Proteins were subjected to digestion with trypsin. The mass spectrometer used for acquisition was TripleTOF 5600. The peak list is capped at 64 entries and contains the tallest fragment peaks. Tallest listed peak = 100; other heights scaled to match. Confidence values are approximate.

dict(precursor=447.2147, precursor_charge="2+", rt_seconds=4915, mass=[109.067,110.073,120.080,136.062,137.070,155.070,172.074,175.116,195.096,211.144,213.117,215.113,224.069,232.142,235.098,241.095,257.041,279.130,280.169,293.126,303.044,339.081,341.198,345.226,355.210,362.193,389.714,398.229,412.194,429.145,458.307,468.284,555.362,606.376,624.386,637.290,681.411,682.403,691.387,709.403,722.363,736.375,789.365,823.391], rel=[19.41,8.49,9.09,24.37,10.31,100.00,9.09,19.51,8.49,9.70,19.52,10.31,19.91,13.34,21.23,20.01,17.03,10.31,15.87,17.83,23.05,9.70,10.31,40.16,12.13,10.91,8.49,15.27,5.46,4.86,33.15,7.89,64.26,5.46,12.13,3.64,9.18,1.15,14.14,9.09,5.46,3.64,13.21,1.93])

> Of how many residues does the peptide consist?
It contains 8 residues.

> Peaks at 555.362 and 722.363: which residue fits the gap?
The observed gap, 167.001, agrees with the residue mass of serine (S) with phosphorylation, 166.998.

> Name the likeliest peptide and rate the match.
NGS[Phospho]PLLGR - 99%

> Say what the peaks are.
b2 = 172.074 | y1 = 175.116 | y2-NH3 = 215.113 | y2 = 232.142 | b3-H3PO4 = 241.095 | y3 = 345.226 | precursor-H3PO4^2 = 398.229 | y4 = 458.307 | y5 = 555.362 | y6-H3PO4 = 624.386 | y7-H3PO4 = 681.411 | y6 = 722.363

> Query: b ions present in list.
b2.

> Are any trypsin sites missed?
No.